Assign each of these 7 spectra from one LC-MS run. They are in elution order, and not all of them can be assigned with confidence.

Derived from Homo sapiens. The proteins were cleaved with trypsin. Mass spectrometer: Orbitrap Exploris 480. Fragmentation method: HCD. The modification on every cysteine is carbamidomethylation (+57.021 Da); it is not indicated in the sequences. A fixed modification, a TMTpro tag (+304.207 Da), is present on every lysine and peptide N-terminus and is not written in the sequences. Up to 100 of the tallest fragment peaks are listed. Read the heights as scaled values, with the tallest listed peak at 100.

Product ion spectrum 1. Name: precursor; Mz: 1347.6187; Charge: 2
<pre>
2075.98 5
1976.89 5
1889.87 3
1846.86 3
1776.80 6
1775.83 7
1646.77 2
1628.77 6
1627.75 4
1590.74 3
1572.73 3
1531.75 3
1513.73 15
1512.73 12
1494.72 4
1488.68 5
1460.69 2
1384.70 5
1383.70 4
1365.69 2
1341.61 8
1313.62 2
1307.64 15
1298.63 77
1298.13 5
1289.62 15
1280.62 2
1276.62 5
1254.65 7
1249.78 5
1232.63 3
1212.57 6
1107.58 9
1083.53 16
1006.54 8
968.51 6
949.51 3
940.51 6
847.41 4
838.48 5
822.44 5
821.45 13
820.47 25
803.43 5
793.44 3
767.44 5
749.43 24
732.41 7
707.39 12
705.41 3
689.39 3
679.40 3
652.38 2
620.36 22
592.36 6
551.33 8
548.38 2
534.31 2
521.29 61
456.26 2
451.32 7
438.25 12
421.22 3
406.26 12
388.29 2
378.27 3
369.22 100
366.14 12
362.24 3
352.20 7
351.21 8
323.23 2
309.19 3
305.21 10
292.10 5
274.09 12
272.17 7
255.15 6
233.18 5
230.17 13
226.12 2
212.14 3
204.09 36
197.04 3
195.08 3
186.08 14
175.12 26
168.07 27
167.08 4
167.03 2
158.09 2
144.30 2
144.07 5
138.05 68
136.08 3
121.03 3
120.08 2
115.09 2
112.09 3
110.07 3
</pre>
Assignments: y1+ +R 175.12; y2+ +P 272.17; y3+ +P 369.22; y7+ 847.41; b1+ +T 406.26; b2+ +D 521.29; b3+ +V 620.36; b4+ +S 707.39; b6+ +NF 968.51; b7+ +D 1083.53; b8+ +E 1212.57; b9+ +E 1341.61; b10+ +F 1488.68; y1-NH3+ 158.09; y2-NH3+ 255.15; y3-H2O+ 351.21; y3-NH3+ 352.20; y4-H3PO4+ 438.25; y5-H3PO4+ 551.33; y6-H3PO4+ 652.38; y7-H3PO4+ 749.43; y8-H3PO4+ 820.47; y9-H3PO4+ 949.51; y10-H3PO4+ 1006.54; y11-H3PO4+ 1107.58; y12-H3PO4+ 1254.65; y13-H3PO4+ 1383.70; y14-H3PO4+ 1512.73; y15-H3PO4+ 1627.75; a1+ 378.27; a3+ 592.36; a4+ 679.40; a6+ 940.51; a9+ 1313.62; a10+ 1460.69; prec-H3PO4++ 1298.13; R-NH3 immonium 112.09; F immonium 120.08; whole tag 305.21; prec-H3PO4++ M+1 1298.63; y13-H3PO4+ M+1 1384.70; y14-H3PO4+ M+1 1513.73
ID: TDVSNFDEEFTGEAPTLS(ph)PPR with an M+1 precursor
Estimated probability: 0.98
Not ruled out: none
Share of listed intensity explained: 59% | From protein: Serine/threonine-protein kinase N1 (PKN1, Q16512)

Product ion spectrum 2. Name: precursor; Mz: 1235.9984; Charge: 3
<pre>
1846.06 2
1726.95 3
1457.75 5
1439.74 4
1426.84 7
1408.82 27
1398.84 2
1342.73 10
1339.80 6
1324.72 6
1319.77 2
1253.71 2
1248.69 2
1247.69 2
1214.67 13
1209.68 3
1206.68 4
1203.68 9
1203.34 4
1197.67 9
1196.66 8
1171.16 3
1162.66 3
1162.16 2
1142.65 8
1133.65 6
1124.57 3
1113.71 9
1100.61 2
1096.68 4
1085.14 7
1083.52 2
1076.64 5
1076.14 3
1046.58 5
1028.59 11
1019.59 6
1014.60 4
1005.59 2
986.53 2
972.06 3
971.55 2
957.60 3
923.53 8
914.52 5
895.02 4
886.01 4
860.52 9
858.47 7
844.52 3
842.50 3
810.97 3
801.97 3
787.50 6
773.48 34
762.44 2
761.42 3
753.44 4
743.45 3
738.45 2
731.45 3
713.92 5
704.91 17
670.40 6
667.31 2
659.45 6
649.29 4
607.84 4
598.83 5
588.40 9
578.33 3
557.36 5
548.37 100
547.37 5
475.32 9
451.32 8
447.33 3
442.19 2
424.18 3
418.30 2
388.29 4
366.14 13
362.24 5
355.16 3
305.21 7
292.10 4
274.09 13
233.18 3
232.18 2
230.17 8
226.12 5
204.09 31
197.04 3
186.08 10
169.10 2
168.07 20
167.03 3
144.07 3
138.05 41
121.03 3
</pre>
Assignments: y1+ +K 451.32; y2+ +P 548.37; y4+ +PQ 773.48; b1+ +G 362.24; b2+ +L 475.32; b3+ +L 588.40; b5+ +AQ 787.50; b6+ +G 844.52; b7+ +L 957.60; b8+ +R 1113.71; b8++ 557.36; b10+ +PE 1339.80; b10++ 670.40; b11+ +S 1426.84; b11++ 713.92; b12++ +P 762.44; b13++ +P 810.97; b15++ +PA 895.02; b16+ +G 1846.06; b16++ 923.53; b17++ +P 972.06; b18++ +L 1028.59; b19++ +L 1085.14; b20++ +N(deam) 1142.65; b21++ +G 1171.16; b22++ +A 1206.68; y5-H3PO4+ 842.50; y6-H3PO4+ 971.55; y9-H3PO4+ 1196.66; y9-H3PO4++ 598.83; y11-H3PO4+ 1324.72; y12-H3PO4+ 1439.74; b8-NH3+ 1096.68; b11-H2O+ 1408.82; b11-H2O++ 704.91; b12-H2O++ 753.44; b13-H2O++ 801.97; b15-H2O++ 886.01; b16-H2O++ 914.52; b18-H2O++ 1019.59; b19-H2O++ 1076.14; b20-H2O++ 1133.65; b21-H2O++ 1162.16; b21-NH3++ 1162.66; b22-H2O++ 1197.67; a2+ 447.33; a11+ 1398.84; prec-H3PO4+++ 1203.34; internal-PA 169.10; internal-PQ 226.12; internal-PAGE 355.16; whole tag 305.21; b19-H2O++ M+1 1076.64; prec-H3PO4+++ M+1 1203.68
ID: GLLAQGLRPESPPPAGPLLN(deam)GAPAGES(ph)PQPK
Estimated probability: 0.90
Not ruled out: none
Share of listed intensity explained: 61% | From protein: Protein Niban 2 (NIBAN2, Q96TA1)

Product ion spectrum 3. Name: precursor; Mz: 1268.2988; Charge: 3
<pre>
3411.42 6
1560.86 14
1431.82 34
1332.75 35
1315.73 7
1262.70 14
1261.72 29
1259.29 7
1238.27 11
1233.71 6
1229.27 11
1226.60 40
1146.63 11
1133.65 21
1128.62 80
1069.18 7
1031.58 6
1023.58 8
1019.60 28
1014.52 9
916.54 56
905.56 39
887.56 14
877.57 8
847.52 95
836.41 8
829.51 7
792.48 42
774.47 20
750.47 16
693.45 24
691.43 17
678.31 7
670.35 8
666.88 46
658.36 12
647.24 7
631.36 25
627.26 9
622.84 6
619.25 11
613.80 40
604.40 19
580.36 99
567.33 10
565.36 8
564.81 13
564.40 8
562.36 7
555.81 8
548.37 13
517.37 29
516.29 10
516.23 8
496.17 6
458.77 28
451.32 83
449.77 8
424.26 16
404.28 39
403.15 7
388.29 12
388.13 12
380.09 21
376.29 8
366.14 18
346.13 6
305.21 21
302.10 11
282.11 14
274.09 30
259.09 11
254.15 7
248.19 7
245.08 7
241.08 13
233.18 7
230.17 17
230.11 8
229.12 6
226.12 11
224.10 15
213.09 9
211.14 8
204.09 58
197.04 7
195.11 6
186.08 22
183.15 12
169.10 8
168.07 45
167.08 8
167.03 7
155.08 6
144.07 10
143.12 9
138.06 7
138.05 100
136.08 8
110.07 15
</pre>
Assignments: y1+ +K 451.32; y2+ +E 580.36; y3+ +I 693.45; y4+ +G 750.47; y5+ +P 847.52; y5++ 424.26; y6+ +S(ph) 1014.52; y8+ +PD 1226.60; y8++ 613.80; y9++ +I 670.35; b1+ +V 404.28; b2+ +L 517.37; b3+ +S 604.40; b4+ +S 691.43; b5+ +T 792.48; b6+ +I 905.56; b7+ +N 1019.60; b8+ +N 1133.65; b9+ +Q 1261.72; b10+ +A 1332.75; b11+ +V 1431.82; b12+ +E 1560.86; y2-H2O+ 562.36; y5-H2O+ 829.51; y6-H3PO4+ 916.54; y6-H3PO4++ 458.77; y7-H3PO4++ 516.29; y8-H3PO4+ 1128.62; y8-H3PO4++ 564.81; b5-H2O+ 774.47; b6-H2O+ 887.56; b10-NH3+ 1315.73; a1+ 376.29; a6+ 877.57; a9+ 1233.71; internal-PG 155.08; internal-IP-CO 183.15; internal-IP 211.14; internal-PD 213.09; internal-VE 229.12; internal-EE-H2O 241.08; internal-DE 245.08; internal-EE 259.09; internal-DEG 302.10; internal-ETD 346.13; internal-PDS(ph) 380.09; internal-EEE 388.13; internal-TDEG 403.15; internal-PDS(ph)PGI 647.24; whole tag 305.21
ID: VLSSTINNQAVETDEGIEEEIPDS(ph)PGIEK with an M+1 precursor
Estimated probability: 0.99
Not ruled out: none
Share of listed intensity explained: 62% | From protein: Rho GTPase-activating protein 12 (ARHGAP12, Q8IWW6)

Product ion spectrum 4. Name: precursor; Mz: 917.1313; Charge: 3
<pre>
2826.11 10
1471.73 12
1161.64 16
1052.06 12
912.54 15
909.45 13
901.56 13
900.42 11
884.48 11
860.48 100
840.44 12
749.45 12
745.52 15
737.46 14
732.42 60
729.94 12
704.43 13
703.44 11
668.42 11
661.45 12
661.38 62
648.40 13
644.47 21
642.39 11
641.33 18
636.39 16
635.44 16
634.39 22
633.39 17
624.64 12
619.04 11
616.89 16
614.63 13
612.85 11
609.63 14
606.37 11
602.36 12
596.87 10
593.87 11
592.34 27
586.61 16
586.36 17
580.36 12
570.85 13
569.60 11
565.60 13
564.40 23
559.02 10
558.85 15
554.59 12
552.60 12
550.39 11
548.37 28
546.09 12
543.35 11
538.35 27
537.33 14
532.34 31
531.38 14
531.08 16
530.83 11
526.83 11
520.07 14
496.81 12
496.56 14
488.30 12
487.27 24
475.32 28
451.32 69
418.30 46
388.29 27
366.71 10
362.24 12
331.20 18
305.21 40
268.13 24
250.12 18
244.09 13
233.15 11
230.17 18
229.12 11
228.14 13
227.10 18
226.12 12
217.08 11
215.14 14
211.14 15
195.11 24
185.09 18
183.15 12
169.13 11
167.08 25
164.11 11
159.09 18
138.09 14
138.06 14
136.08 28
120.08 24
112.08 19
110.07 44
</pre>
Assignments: y2+ +LT 233.15; b1+ +L 418.30; b2+ +N 532.34; b3+ +E 661.38; b4+ +A 732.42; b5+ +Q 860.48; y2-H2O+ 215.14; a3+ 633.39; whole tag 305.21; a3+ M+1 634.39
ID: LNEAQPSTIATSMRDSLIDS(ph)LT with an M+2 precursor
Estimated probability: 0.55
Not ruled out: something else (0.45)

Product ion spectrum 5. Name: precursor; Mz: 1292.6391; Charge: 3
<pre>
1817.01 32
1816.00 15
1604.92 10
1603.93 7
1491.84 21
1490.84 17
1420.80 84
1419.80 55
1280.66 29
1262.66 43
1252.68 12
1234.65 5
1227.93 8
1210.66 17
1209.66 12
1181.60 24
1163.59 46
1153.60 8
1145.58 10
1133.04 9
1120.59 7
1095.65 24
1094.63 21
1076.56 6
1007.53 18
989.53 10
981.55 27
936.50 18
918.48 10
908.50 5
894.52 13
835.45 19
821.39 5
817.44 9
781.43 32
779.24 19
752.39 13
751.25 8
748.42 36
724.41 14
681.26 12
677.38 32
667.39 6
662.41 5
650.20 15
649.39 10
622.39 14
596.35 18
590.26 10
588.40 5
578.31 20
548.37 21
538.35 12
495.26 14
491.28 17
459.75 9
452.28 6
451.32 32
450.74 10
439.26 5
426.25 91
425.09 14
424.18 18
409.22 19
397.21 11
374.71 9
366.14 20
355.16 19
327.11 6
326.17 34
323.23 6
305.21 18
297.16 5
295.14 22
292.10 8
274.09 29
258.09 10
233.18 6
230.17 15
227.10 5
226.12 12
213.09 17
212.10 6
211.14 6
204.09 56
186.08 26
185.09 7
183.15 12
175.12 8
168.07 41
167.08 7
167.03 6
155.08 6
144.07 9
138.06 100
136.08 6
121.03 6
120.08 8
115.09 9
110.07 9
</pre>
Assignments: y1+ +R 175.12; y4+ +PGP 426.25; y6+ +GI 596.35; y7+ +A 667.39; y8+ +G 724.41; y9+ +G 781.43; y10+ +L 894.52; y11+ +S 981.55; y12+ +L 1094.63; y13+ +D 1209.66; y15+ +PL 1419.80; y16+ +A 1490.84; y17+ +L 1603.93; y19+ +PD 1816.00; y19++ 908.50; b2+ +GE 491.28; b3+ +S 578.31; b4+ +V 677.38; b5+ +A 748.42; b6+ +S 835.45; b7+ +T 936.50; b8+ +A 1007.53; b10+ +SS 1181.60; b11+ +V 1280.66; y4-NH3+ 409.22; b6-H2O+ 817.44; b7-H2O+ 918.48; b8-H2O+ 989.53; b9-H2O+ 1076.56; b10-H2O+ 1163.59; b11-H2O+ 1262.66; a4+ 649.39; a10+ 1153.60; a11+ 1252.68; internal-PDL 326.17; internal-PQE 355.16; internal-PDLA 397.21; internal-PCS(ph) 425.09; internal-PLDL 439.26; internal-PCS(ph)PQ 650.20; internal-PCS(ph)PQE 779.24; whole tag 305.21; y13+ M+1 1210.66; y15+ M+1 1420.80; y16+ M+1 1491.84; y17+ M+1 1604.92; y19+ M+1 1817.01
ID: GESVASTASSVPCS(ph)PQEPDLAPLDLSLGGAGIPGPR with an M+2 precursor
Estimated probability: 0.98
Not ruled out: none
Share of listed intensity explained: 58% | From protein: Coiled-coil domain-containing protein 9B (CCDC9B, Q6ZUT6)

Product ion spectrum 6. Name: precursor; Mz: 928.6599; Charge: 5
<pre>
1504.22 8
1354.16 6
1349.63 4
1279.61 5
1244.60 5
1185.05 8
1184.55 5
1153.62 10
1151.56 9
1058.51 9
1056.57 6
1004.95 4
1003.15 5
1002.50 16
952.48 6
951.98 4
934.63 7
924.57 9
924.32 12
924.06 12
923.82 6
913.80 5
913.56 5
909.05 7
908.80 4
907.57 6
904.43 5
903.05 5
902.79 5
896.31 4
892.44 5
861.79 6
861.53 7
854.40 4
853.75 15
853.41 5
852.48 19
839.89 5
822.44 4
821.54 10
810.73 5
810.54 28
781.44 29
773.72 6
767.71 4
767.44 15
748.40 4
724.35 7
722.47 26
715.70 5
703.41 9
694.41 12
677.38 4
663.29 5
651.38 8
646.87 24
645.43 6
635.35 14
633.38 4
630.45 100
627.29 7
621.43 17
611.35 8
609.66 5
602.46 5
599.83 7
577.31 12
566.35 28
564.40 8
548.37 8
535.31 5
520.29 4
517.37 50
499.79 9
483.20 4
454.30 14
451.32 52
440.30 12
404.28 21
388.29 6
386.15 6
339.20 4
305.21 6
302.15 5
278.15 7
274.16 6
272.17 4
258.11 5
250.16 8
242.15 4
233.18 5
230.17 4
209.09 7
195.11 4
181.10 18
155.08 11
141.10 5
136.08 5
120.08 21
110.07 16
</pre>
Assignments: y1+ +K 451.32; y2+ +D 566.35; y3+ +Q 694.41; y4+ +S 781.44; y5+ +A 852.48; y7+ +GF 1056.57; y8+ +P 1153.62; y8++ 577.31; y16++ 1058.51; y18++ +HD 1184.55; y24++ 1504.22; y24+++ 1003.15; b1+ +V 404.28; b2+ +L 517.37; b3+ +L 630.45; y3-NH3+ 677.38; b5-H3PO4+ 810.54; a3+ 602.46; internal-PG 155.08; internal-PP 195.11; internal-LQ 242.15; internal-PGF 302.15; internal-LQP 339.20; internal-PCGA 386.15; internal-PPCGA 483.20; internal-PCGALQ 627.29; H immonium 110.07; F immonium 120.08; whole tag 305.21; y18++ M+1 1185.05
ID: VLLPT(ph)PPCGALQPGFPLQHDGERDPFTCPGFASQDK with an M+1 precursor
Estimated probability: 0.70
Not ruled out: VLLPT(ph)PPCGALQPGFPLQ(deam)HDGERDPFTCPGFASQDK (0.10); VLLPT(ph)PPCGALQ(deam)PGFPLQHDGERDPFTCPGFASQDK (0.05)
From protein: Death-inducer obliterator 1 (DIDO1, Q9BTC0)

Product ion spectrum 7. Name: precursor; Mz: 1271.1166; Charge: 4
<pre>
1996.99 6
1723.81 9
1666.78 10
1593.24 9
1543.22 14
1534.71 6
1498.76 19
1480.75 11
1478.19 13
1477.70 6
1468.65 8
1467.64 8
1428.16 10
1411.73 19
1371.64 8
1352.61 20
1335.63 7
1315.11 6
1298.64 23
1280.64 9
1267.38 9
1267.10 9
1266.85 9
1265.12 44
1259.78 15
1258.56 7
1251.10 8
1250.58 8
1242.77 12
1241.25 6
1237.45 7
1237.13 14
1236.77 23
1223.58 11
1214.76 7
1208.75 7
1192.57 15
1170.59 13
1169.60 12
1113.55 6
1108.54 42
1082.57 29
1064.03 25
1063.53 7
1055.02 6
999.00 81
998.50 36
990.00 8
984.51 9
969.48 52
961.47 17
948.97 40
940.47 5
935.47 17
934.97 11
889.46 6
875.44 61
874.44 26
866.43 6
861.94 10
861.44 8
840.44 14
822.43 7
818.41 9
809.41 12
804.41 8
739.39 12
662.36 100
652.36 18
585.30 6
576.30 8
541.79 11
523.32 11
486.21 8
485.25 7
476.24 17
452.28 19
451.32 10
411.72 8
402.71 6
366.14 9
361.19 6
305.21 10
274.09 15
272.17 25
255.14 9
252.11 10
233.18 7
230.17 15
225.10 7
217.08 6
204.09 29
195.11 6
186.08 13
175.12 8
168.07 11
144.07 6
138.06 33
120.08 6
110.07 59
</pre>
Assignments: y1+ +R 175.12; y2+ +P 272.17; y6+ 662.36; y8+ +PD 874.44; y9+ +S 961.47; y10+ +F 1108.54; y11+ +D 1223.58; y12+ +E 1352.61; y13+ +D 1467.64; y15+ +PK 1996.99; y15++ 999.00; y16++ +E 1063.53; y18++ +EE 1192.57; y22++ 1428.16; y23++ +V 1477.70; y24++ +M 1543.22; b1+ +F 452.28; b2+ +A 523.32; b3+ +E 652.36; b4+ +S 739.39; b5+ +T 840.44; b6+ +E 969.48; b7+ +I 1082.57; b8+ +S 1169.60; b9+ +E 1298.64; b10+ +L 1411.73; b11+ +S 1498.76; b12++ +H 818.41; b13++ +N 875.44; b14++ +F 948.97; b15++ +V 998.50; b16++ +M 1064.03; b17++ +V 1113.55; b18++ +N 1170.59; b23++ 1478.19; y2-NH3+ 255.14; y24-NH3++ 1534.71; b5-H2O+ 822.43; b9-H2O+ 1280.64; b11-H2O+ 1480.75; b12-H2O++ 809.41; b13-H2O++ 866.43; b15-NH3++ 990.00; b16-H2O++ 1055.02; internal-ES 217.08; internal-SH 225.10; internal-HN 252.11; internal-NFV 361.19; internal-SHNF 486.21; internal-PKDED 889.46; H immonium 110.07; F immonium 120.08; whole tag 305.21
ID: FAESTEISELSHNFVMVNLEDEEEPKDEDFSPDGGYIPR with an M+1 precursor
Estimated probability: 0.99
Not ruled out: none
Share of listed intensity explained: 66% | From protein: Thioredoxin domain-containing protein 12 (TXNDC12, O95881)